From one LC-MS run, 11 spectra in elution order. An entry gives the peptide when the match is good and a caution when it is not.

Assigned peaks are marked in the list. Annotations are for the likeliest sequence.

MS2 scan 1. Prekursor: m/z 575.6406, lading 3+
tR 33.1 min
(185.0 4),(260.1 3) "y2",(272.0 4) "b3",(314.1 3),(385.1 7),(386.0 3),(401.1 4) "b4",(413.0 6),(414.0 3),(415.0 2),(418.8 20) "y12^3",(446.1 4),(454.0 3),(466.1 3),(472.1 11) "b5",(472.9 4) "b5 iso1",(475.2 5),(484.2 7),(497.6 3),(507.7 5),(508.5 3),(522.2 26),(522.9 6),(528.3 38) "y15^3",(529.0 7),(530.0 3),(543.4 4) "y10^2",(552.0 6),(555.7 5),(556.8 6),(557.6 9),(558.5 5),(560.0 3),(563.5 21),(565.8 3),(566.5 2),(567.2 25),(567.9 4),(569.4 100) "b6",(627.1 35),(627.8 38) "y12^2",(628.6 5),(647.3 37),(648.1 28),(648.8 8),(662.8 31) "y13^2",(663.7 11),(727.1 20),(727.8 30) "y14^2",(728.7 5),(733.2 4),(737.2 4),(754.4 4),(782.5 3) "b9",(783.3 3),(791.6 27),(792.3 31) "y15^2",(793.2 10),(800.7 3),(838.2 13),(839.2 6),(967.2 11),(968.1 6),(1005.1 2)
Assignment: AAEEAPAAATEVKPELK [0.99]
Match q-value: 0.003 | Order taken from the database: T10-E15, L16-K17

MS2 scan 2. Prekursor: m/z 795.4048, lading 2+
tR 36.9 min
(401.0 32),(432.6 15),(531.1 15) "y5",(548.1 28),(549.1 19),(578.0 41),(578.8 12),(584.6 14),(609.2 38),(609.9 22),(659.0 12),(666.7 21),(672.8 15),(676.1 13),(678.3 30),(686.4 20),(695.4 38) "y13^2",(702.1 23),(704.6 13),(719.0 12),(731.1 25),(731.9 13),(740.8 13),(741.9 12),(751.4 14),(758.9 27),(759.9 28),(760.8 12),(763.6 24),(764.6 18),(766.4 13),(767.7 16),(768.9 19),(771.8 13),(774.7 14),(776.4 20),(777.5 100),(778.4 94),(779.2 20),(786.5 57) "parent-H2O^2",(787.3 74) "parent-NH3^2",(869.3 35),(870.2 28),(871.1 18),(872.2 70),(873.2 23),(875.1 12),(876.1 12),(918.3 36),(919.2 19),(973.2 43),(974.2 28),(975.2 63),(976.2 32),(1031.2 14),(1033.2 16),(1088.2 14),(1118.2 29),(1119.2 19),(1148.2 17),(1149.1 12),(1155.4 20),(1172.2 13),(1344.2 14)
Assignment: TVQIDGSTEQIEAAK [0.60]

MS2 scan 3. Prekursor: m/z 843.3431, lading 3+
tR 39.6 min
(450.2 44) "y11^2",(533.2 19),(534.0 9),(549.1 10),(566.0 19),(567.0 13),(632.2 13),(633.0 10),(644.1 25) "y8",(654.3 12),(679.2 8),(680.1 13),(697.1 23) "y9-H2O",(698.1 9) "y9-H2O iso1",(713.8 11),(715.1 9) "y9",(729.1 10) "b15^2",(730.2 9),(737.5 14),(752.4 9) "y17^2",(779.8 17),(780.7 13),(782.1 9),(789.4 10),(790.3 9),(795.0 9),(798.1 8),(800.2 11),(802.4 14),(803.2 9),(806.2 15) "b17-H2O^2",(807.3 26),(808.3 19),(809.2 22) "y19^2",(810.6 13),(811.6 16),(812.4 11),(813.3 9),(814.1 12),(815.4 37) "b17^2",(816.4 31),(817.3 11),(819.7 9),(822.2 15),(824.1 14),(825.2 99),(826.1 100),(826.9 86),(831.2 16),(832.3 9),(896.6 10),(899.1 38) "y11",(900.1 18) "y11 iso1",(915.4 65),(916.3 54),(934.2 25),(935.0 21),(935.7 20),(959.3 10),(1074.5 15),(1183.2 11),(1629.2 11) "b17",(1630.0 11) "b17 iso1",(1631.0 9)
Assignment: MYQGAGGDMGGAMDDDGPSAGASGAGPK [0.90]
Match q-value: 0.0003 | Order taken from the database: M1-M9, A12-D15, D16-G17, P18-S19, G21-K28

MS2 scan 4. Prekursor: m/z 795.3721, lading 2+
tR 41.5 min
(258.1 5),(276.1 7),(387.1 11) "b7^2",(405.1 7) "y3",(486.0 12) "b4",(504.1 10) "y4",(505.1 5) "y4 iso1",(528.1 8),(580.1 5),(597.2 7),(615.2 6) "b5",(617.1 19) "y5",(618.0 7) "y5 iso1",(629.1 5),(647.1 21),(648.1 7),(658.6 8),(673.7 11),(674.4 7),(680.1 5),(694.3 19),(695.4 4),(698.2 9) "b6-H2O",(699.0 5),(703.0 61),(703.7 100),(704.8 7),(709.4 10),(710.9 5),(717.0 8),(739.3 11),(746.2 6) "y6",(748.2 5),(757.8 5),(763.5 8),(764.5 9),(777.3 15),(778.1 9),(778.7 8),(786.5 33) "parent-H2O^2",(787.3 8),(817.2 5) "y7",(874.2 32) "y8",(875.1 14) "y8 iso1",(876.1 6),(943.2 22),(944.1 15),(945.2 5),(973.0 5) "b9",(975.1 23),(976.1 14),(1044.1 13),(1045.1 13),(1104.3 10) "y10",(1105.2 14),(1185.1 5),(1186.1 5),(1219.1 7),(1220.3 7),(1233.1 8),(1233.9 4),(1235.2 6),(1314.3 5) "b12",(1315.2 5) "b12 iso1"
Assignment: (pyro)-QKMDETGAELVEEK [0.99]
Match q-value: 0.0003 | Order taken from the database: Q1-D4, E13-K14

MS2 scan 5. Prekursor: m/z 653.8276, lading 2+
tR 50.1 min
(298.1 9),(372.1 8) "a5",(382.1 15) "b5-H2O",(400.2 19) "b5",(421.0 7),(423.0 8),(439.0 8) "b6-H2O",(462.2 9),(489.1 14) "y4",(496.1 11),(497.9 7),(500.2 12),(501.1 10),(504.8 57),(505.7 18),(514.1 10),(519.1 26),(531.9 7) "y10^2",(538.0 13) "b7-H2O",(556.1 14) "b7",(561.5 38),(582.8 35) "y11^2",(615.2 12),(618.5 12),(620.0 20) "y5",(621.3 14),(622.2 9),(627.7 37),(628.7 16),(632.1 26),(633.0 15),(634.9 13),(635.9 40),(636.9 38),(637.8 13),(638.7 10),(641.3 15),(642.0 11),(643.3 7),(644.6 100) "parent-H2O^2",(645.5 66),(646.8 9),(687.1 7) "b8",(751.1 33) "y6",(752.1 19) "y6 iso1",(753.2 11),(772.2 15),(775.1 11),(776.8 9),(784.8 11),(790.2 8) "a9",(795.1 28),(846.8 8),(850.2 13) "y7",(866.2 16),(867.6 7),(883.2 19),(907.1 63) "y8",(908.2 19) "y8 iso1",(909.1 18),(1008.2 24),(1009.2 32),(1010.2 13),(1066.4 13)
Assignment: AATGVGVMMNDLK [0.99]
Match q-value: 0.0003 | Order taken from the database: G4-V5, N10-K13

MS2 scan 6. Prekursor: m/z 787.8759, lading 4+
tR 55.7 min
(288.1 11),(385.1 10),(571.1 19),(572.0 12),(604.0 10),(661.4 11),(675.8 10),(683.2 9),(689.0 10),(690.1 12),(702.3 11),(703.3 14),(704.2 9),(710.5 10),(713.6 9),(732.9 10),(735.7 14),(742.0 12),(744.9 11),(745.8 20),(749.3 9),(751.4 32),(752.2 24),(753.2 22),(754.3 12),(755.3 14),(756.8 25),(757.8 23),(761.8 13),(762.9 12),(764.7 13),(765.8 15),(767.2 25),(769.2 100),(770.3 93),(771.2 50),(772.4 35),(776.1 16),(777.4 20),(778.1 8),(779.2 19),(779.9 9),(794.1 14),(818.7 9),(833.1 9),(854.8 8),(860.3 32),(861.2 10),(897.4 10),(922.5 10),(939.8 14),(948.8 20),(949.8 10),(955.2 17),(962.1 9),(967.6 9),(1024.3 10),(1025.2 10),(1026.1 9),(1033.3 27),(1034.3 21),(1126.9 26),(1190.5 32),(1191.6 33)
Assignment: no peptide assigned

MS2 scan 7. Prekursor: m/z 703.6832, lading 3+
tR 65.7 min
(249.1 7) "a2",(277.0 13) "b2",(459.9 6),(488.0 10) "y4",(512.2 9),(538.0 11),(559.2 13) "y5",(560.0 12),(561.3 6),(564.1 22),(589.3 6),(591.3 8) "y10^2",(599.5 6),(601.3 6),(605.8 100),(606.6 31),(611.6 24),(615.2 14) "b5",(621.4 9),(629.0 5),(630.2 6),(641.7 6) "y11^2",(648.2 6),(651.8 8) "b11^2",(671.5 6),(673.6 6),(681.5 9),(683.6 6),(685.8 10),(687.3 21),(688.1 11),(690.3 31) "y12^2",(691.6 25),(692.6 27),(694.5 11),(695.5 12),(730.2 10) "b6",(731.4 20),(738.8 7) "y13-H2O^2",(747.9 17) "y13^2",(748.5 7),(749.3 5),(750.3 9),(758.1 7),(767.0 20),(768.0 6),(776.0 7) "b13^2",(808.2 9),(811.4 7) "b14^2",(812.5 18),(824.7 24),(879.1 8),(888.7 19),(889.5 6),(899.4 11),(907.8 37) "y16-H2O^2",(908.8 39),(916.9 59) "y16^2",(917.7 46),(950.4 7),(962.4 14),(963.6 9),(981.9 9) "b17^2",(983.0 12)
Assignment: LYPIQDPTMDQTFANNLK [0.90]
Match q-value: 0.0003 | Order taken from the database: L1-Y2, P3-Q5, M9-Q11, T12-F13, N15-L17

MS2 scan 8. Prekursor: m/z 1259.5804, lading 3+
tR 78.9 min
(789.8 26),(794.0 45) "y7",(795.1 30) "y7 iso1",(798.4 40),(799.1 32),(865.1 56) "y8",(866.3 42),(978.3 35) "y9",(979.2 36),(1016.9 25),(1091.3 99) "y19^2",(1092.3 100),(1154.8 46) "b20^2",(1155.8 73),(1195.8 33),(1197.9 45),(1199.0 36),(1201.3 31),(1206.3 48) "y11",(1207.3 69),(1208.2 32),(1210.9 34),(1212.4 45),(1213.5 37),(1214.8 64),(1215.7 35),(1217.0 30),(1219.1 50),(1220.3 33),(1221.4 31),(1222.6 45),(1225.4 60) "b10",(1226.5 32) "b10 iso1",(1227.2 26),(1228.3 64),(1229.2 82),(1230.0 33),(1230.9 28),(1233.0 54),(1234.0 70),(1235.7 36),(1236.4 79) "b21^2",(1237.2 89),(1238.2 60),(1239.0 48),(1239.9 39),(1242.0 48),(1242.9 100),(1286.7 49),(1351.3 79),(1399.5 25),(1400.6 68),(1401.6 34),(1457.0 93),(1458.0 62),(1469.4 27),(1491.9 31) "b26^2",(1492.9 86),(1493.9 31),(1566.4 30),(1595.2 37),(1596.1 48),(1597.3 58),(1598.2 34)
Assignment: LC(cam)HM(ox)TLSHDNTGPDPSWDVEYVEVIAFTDNAVK [0.90]
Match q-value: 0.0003 | Order taken from the database: L1-N10, T11-D14, P15-E20, E23-V24, F27-K33

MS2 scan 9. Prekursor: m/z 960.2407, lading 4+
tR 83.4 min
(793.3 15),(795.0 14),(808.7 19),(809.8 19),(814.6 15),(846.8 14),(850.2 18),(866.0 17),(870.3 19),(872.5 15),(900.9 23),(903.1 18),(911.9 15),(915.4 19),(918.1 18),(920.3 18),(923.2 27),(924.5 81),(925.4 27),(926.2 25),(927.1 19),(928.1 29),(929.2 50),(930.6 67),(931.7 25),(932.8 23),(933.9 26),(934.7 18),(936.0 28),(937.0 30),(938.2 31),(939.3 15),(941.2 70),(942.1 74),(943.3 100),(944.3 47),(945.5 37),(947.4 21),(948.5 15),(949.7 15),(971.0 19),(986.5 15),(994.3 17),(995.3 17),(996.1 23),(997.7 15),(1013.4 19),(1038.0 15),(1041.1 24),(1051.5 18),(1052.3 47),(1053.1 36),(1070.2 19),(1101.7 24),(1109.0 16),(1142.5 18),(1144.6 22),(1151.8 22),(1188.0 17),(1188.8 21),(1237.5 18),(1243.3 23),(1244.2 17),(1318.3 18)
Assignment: none found

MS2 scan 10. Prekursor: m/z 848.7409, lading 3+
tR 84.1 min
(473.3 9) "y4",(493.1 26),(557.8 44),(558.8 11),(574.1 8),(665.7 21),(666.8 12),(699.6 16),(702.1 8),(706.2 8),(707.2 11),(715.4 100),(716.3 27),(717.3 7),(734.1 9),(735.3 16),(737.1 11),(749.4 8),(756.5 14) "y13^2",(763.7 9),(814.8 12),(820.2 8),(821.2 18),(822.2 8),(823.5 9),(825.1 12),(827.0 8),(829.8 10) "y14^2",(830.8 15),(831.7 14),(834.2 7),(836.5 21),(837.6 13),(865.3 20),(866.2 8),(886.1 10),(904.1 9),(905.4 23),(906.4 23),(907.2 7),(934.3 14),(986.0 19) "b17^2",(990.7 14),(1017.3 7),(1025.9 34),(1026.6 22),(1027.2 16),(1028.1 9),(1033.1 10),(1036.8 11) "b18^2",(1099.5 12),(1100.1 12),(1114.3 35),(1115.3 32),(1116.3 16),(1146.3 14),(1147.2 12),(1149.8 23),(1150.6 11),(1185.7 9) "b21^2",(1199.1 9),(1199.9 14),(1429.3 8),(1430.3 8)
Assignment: NLTEEEVAFISQC(cam)ATNYTNLAR [0.90]
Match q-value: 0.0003 | Order taken from the database: N1-A8, I10-Y17, N19-A21

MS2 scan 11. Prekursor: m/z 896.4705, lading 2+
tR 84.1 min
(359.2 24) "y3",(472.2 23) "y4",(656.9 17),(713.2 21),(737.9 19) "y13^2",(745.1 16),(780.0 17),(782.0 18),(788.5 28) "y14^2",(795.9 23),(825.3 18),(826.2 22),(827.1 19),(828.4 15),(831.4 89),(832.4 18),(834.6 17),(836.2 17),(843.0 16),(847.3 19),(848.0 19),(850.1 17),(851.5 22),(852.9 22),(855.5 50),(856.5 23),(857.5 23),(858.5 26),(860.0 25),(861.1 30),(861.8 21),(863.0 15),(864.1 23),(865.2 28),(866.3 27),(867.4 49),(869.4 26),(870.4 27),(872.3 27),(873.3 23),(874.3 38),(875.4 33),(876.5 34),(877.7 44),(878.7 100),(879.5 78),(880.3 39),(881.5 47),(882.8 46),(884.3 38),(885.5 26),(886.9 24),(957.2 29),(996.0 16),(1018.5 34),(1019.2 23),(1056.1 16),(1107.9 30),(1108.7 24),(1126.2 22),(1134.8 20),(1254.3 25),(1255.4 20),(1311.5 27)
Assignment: TDTYGPAEMIQILAIR [0.70]

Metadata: The digestion used trypsin. The experiment used CID for fragmentation. The fragment scans are low resolution (about ±0.5 m/z).